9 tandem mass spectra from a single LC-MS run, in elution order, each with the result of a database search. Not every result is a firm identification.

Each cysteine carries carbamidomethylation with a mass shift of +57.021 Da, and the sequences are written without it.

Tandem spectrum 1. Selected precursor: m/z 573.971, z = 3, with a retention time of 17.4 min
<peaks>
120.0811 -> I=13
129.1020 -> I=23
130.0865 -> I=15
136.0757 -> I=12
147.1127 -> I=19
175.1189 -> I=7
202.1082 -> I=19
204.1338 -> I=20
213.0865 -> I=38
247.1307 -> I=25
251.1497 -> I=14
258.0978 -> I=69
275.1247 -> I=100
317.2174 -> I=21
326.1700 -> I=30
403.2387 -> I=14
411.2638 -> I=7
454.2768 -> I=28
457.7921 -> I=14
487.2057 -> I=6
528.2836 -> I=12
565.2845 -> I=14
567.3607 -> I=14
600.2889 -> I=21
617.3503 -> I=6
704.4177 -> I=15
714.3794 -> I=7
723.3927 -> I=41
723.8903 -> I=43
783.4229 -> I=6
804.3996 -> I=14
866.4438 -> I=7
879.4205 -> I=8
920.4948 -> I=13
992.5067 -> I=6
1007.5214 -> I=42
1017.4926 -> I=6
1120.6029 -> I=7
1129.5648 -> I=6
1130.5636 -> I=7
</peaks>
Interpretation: HHPDLLSDTHLHLGK, probability 99%
Observed mass: 1718.891 Da
Assigned peaks:
mz,ion
147.1127,y(1) +K
204.1338,y(2) +G
317.2174,y(3) +L
454.2768,y(4) +H
567.3607,y(5) +L
704.4177,y(6) +H
403.2387,y(7)++ +T
920.4948,y(8) +D
1007.5214,y(9) +S
1120.6029,y(10) +L
617.3503,y(11)++ +L
723.3927,y(13)++ +PD
528.2836,y(14)+++ +H
275.1247,b(2) +HH
487.2057,b(4) +PD
600.2889,b(5) +L
129.1020,y(1)-H2O
130.0865,y(1)-NH3
714.3794,y(13)-H2O++
247.1307,a(2)
213.0865,int. PD
251.1497,int. HL
326.1700,int. PDL
723.8903,y(13)++ M+1

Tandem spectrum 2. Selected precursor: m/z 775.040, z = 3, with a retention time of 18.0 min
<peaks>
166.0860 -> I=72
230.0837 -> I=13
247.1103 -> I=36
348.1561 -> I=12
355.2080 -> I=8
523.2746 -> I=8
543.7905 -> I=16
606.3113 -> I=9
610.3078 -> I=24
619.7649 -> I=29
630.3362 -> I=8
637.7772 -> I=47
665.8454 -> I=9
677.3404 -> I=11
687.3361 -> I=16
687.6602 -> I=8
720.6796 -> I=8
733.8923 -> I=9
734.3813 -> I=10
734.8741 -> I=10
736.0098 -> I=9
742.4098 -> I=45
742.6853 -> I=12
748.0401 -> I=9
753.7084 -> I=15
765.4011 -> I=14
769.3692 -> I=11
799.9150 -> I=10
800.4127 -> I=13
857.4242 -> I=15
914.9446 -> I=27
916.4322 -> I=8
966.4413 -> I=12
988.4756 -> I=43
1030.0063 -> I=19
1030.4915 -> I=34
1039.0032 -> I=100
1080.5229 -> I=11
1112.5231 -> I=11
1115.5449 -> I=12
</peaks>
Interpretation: VM(+15.99)TFDDDIRVPFGHAHNHAK, probability 99%
Observed mass: 2322.098 Da
Assigned peaks:
mz,ion
355.2080,y(3) +HAK
606.3113,y(5) +HN
677.3404,y(6) +A
1115.5449,y(10)
742.4098,y(13)++ +IRV
799.9150,y(14)++ +D
857.4242,y(15)++ +D
914.9446,y(16)++ +D
988.4756,y(17)++ +F
1039.0032,y(18)++ +T
1112.5231,y(19)++ +M(+15.99)
247.1103,b(2) +VM(+15.99)
348.1561,b(3) +T
733.8923,y(13)-NH3++
1030.0063,y(18)-H2O++
1030.4915,y(18)-NH3++
1080.5229,y(19)-CH4SO++
753.7084,prec-CH4SO+++
769.3692,prec-NH3+++
800.4127,y(14)++ M+1

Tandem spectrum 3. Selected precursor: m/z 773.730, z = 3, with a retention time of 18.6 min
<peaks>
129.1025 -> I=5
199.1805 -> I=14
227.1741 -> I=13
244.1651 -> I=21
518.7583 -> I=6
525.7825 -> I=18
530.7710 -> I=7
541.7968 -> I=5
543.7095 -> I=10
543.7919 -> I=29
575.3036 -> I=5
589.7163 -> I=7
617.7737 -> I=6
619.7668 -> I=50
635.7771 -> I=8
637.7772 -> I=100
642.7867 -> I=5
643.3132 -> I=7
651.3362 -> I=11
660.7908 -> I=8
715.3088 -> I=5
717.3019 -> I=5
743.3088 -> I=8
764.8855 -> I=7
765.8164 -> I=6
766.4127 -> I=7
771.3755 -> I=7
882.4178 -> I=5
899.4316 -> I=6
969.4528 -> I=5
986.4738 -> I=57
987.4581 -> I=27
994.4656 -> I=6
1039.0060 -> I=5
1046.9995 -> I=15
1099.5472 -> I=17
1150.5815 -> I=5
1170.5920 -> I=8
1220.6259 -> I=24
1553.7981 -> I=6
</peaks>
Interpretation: IILN(+0.98)SHSPAGSAAISQQDFHPK, probability 90%
Observed mass: 2318.168 Da
Assigned peaks:
mz,ion
244.1651,y(2) +PK
643.3132,y(5) +DFH
771.3755,y(6) +Q
899.4316,y(7) +Q
986.4738,y(8) +S
1099.5472,y(9) +I
1170.5920,y(10) +A
1553.7981,y(15)
1046.9995,y(20)++
227.1741,b(2) +II
766.4127,b(7)
575.3036,b(12)++
1220.6259,b(13) +A
129.1025,y(1)-H2O
882.4178,y(7)-NH3
969.4528,y(8)-NH3
530.7710,b(11)-H2O++
199.1805,a(2)

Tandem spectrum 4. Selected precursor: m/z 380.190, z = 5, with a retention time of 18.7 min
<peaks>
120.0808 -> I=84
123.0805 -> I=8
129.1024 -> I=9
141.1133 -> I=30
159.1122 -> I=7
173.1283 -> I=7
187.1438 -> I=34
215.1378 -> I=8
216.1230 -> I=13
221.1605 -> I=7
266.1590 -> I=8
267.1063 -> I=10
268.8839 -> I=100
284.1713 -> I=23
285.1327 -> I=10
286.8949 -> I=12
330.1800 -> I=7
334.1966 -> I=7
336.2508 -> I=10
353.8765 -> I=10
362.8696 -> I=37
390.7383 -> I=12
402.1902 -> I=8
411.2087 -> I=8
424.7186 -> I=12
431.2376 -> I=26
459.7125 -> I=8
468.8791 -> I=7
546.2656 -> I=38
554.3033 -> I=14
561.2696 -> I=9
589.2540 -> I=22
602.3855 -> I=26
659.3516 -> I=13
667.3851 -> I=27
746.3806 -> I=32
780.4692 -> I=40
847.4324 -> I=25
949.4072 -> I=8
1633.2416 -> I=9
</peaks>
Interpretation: TLN(+0.98)AHEHFVTSLDFHK, probability 80%; else TLNAHEHFVTSLDFHK at M+1, probability 10%
Deamidation and a 13C precursor both add about 1 Da.
Observed mass: 1895.914 Da
Assigned peaks (top candidate):
mz,ion
284.1713,y(2) +HK
431.2376,y(3) +F
216.1230,y(3)++
546.2656,y(4) +D
659.3516,y(5) +L
330.1800,y(5)++
746.3806,y(6) +S
847.4324,y(7) +T
215.1378,b(2) +TL
129.1024,y(1)-H2O
266.1590,y(2)-H2O
187.1438,a(2)
120.0808,imm. F

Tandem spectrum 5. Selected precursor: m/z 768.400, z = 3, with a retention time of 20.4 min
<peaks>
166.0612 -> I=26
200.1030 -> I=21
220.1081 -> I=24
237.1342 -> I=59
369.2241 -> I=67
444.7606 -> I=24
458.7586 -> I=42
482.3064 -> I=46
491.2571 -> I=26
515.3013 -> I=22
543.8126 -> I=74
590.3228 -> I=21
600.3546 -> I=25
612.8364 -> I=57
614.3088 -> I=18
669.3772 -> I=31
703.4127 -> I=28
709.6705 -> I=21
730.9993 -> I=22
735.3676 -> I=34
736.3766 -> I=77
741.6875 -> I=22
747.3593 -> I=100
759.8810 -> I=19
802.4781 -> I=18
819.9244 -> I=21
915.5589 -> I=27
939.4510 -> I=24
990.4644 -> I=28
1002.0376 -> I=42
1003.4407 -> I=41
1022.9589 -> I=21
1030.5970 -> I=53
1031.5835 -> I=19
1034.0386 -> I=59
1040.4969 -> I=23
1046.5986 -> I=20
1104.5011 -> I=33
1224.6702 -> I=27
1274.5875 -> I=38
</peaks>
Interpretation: VHAQRPNLIGLTSGDM(+15.99)DLPPR, probability 90%
Observed mass: 2302.178 Da
Assigned peaks:
mz,ion
369.2241,y(3) +PPR
482.3064,y(4) +L
1003.4407,y(9)
1104.5011,y(10) +T
1274.5875,y(12) +GL
1034.0386,y(19)++
237.1342,b(2) +VH
458.7586,b(8)++
515.3013,b(9)++ +I
543.8126,b(10)++ +G
600.3546,b(11)++ +L
939.4510,y(9)-CH4SO
1040.4969,y(10)-CH4SO
1002.0376,y(19)-CH4SO++

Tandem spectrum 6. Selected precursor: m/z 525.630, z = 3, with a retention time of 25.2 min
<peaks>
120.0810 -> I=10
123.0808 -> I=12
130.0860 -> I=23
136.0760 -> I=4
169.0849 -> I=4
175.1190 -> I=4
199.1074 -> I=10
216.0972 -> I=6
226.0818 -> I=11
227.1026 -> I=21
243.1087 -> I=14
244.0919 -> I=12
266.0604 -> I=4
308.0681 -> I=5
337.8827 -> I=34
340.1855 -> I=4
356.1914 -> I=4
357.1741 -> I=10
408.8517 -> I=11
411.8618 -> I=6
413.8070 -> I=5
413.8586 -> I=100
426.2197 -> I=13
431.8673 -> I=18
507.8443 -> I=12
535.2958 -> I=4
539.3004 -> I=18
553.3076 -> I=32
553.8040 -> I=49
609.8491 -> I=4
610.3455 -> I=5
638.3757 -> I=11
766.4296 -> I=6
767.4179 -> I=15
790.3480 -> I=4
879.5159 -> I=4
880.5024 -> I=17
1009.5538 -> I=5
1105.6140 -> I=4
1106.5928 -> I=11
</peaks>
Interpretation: NQLLPELQ(+0.98)VIHNR, probability 70%; else NQLLPELQVIHNR at M+1, probability 15%
Observed mass: 1573.868 Da
Assigned peaks (top candidate):
mz,ion
175.1190,y(1) +R
426.2197,y(3) +HN
539.3004,y(4) +I
638.3757,y(5) +V
767.4179,y(6) +Q(+0.98)
880.5024,y(7) +L
1009.5538,y(8) +E
1106.5928,y(9) +P
553.8040,y(9)++
610.3455,y(10)++ +L
243.1087,b(2) +NQ
356.1914,b(3) +L
226.0818,b(2)-NH3
340.1855,int. LPE

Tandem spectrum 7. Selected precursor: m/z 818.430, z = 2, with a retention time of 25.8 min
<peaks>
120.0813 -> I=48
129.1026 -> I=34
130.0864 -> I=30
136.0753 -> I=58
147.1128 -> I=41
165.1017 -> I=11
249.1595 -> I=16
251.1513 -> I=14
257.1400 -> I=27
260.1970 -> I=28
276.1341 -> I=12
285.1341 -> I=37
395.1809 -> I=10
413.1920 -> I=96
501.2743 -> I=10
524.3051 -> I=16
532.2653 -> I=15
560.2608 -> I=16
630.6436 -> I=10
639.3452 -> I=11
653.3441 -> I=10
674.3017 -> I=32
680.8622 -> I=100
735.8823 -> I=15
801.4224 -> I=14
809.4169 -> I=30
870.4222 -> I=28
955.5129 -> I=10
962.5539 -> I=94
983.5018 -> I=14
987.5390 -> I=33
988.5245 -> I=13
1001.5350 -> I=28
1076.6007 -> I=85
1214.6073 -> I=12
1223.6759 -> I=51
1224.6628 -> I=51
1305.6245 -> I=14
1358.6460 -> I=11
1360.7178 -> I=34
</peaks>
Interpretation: FQHFNPVLETYIK, probability 99%
Observed mass: 1634.845 Da
Assigned peaks:
mz,ion
147.1128,y(1) +K
260.1970,y(2) +I
524.3051,y(4) +TY
653.3441,y(5) +E
962.5539,y(8) +PVL
1076.6007,y(9) +N
1223.6759,y(10) +F
1360.7178,y(11) +H
680.8622,y(11)++
276.1341,b(2) +FQ
413.1920,b(3) +H
560.2608,b(4) +F
674.3017,b(5) +N
870.4222,b(7) +PV
983.5018,b(8) +L
129.1026,y(1)-H2O
130.0864,y(1)-NH3
735.8823,y(12)-H2O++
395.1809,b(3)-H2O
1358.6460,b(11)-H2O
532.2653,a(4)
955.5129,a(8)
809.4169,prec-H2O++
257.1400,int. HF-CO
285.1341,int. HF
120.0813,imm. F
136.0753,imm. Y

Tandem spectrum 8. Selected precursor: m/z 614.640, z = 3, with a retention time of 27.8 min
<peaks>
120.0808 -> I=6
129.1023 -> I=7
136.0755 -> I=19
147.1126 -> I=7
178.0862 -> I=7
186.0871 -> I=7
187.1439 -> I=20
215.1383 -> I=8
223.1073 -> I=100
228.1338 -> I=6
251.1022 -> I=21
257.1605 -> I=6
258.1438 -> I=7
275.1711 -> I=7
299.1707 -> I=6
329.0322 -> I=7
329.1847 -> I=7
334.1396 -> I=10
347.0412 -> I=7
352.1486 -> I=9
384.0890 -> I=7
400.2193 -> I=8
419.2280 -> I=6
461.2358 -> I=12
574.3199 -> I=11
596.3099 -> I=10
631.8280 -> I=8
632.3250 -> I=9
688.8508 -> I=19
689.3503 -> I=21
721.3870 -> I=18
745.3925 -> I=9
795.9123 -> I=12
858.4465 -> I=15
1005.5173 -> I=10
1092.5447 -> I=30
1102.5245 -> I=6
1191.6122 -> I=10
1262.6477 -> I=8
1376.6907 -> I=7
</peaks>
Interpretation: SYTLNAVSFHFLGEQK at M+1, probability 90%
Observed mass: 1840.898 Da (M+1 peak)
Assigned peaks:
mz,ion
147.1126,y(1) +K
275.1711,y(2) +Q
461.2358,y(4) +GE
574.3199,y(5) +L
721.3870,y(6) +F
858.4465,y(7) +H
1005.5173,y(8) +F
1092.5447,y(9) +S
1191.6122,y(10) +V
596.3099,y(10)++
1262.6477,y(11) +A
631.8280,y(11)++
1376.6907,y(12) +N
688.8508,y(12)++
745.3925,y(13)++ +L
795.9123,y(14)++ +T
251.1022,b(2) +SY
352.1486,b(3) +T
129.1023,y(1)-H2O
257.1605,y(2)-H2O
258.1438,y(2)-NH3
334.1396,b(3)-H2O
1102.5245,b(10)-H2O
223.1073,a(2)
186.0871,int. NA
187.1439,int. TL-CO
215.1383,int. TL
228.1338,int. LN
299.1707,int. LNA
400.2193,int. TLNA
120.0808,imm. F
136.0755,imm. Y
632.3250,y(11)++ M+1
689.3503,y(12)++ M+1

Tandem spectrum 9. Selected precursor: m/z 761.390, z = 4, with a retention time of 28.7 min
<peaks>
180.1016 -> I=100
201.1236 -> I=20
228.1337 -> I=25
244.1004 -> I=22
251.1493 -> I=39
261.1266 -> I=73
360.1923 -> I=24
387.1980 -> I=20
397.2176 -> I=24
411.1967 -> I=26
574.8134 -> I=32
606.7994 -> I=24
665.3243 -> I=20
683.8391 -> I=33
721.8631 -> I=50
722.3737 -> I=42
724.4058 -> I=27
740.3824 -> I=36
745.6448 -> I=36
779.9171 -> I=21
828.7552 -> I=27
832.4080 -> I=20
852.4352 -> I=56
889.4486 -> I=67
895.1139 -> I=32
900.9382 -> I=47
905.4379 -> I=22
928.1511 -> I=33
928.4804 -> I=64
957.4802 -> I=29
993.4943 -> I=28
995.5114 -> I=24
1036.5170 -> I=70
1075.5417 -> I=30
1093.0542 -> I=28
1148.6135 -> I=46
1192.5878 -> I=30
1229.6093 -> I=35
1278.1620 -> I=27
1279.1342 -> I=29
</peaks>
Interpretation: LM(+15.99)VQAADLLSAIHNSLHHGIQAQNDTTK, probability 90%
Observed mass: 3041.531 Da
Assigned peaks:
mz,ion
905.4379,y(8)
1075.5417,y(10) +GI
606.7994,y(11)++ +H
832.4080,y(15)++
900.9382,y(16)++ +H
957.4802,y(17)++ +I
1036.5170,y(19)++ +SA
1093.0542,y(20)++ +L
828.7552,y(23)+++ +ADL
1278.1620,y(24)++ +A
852.4352,y(24)+++
895.1139,y(25)+++ +Q
928.1511,y(26)+++ +V
261.1266,b(2) +LM(+15.99)
360.1923,b(3) +V
928.4804,y(26)+++ M+1

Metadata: Sample: Homo sapiens. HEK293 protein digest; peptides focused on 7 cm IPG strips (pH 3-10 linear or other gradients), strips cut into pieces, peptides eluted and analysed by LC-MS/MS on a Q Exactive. Enzyme used for proteolysis: trypsin. Spectra were acquired by HCD fragmentation.